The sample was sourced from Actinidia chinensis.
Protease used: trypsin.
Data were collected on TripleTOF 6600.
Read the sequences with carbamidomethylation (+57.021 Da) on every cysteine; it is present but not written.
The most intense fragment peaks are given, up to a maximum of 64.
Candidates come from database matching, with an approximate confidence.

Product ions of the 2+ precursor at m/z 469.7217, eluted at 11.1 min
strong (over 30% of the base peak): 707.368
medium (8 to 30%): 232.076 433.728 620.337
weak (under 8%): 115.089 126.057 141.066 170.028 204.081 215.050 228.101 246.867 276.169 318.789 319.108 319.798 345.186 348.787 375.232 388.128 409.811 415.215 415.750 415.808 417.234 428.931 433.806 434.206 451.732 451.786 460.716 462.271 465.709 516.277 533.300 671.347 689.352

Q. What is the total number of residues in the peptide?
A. 9 residues.

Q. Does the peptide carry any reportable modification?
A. None.

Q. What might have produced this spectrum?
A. ACSSASVTR
Estimated probability: 99%

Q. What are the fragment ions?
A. a2 (204.081) | b2 (232.076) | y2 (276.169) | b3 (319.108) | y7-H2O++ (345.186) | y3 (375.232) | b4-H2O (388.128) | y8++ (434.206) | precursor-H2O++ (460.716) | y4 (462.271) | y5-NH3 (516.277) | y5 (533.300) | y6 (620.337) | y7-H2O (689.352) | y7 (707.368)

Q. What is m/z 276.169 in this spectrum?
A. The identity of the m/z 276.169 peak is y2: the last 2 residues (TR), charge 1+.

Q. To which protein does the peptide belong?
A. Probable 26S proteasome non-ATPase regulatory subunit 3 (CEY00_Acc16329, A0A2R6QQB4), residues 139 to 147.

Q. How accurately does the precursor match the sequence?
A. m/z (calc) = 469.7216; error = +0.1 ppm.